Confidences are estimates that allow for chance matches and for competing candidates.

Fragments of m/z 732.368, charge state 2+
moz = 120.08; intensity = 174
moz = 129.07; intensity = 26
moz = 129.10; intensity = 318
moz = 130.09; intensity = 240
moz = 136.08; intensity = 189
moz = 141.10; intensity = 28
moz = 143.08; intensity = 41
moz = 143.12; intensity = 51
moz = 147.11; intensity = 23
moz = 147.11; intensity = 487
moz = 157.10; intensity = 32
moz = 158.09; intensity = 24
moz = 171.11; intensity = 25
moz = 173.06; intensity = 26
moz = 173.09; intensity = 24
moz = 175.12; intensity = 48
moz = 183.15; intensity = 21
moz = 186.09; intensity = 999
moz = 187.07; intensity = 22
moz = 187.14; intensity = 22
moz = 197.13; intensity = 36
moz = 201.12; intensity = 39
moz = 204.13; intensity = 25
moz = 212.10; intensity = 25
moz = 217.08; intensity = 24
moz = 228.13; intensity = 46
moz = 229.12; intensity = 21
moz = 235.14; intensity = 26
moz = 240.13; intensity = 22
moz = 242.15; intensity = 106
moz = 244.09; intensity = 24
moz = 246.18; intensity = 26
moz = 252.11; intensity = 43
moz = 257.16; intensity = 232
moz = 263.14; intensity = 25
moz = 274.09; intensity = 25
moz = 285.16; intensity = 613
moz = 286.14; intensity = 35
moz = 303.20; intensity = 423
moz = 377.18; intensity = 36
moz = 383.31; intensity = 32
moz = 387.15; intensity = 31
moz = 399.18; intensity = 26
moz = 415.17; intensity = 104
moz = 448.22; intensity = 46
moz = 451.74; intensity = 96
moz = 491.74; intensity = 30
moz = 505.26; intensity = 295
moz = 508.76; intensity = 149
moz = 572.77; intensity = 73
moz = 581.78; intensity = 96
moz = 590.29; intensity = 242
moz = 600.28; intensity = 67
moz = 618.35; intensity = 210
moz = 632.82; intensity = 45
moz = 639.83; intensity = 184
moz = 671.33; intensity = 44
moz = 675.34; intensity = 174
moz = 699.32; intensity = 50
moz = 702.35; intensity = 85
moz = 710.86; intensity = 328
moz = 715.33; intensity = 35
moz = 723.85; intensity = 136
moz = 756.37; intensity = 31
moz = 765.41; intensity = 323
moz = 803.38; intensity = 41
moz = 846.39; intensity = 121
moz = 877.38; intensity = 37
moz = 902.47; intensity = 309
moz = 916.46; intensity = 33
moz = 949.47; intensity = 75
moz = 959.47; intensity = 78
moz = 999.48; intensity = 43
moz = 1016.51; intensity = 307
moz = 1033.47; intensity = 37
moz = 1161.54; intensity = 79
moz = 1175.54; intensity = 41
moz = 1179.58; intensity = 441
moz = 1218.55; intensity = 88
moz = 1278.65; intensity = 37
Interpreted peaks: 147.11: y1; 246.18: y2; 303.20: y3; 505.26: y5; 618.35: y6; 765.41: y7; 902.47: y8; 451.74: y8++; 1016.51: y9; 508.76: y9++; 1179.58: y10; 590.29: y10++; 1278.65: y11; 639.83: y11++; 675.34: y12++; 186.09: b2; 285.16: b3; 448.22: b4; 699.32: b6; 846.39: b7; 959.47: b8; 1218.55: b11; 129.10: y1-H2O; 130.09: y1-NH3; 999.48: y9-NH3; 581.78: y10-NH3++; 158.09: a2; 257.16: a3; 671.33: a6; 723.85: parent-NH3++; 143.12: int. AV-CO; 157.10: int. GV; 171.11: int. AV; 173.06: int. DG; 201.12: int. IS; 235.14: int. VY-CO; 252.11: int. NH; 263.14: int. VY; 377.18: int. VYN; 399.18: int. NHF; 415.17: int. YNH; 120.08: F immonium; 136.08: Y immonium
Candidate: [Carbamyl]-AAVYNHFISDGVK
Confidence: 0.90
From protein: Complement C3 (C3, Q2UVX4); Location: 913-925; Neutral mass: 1462.721 Da; Order not fixed by the main ion series: S9-D10

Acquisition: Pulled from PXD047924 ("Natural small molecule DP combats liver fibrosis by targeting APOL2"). The sample comes from Homo sapiens. Experimental condition: strain: LX-2; material: hepatic stellate cells (live-cell labeling); comparison: 10 µM DP-PT probe versus no-probe control. Proteins were digested with trypsin. Fragment spectra were generated by HCD and measured on Q Exactive.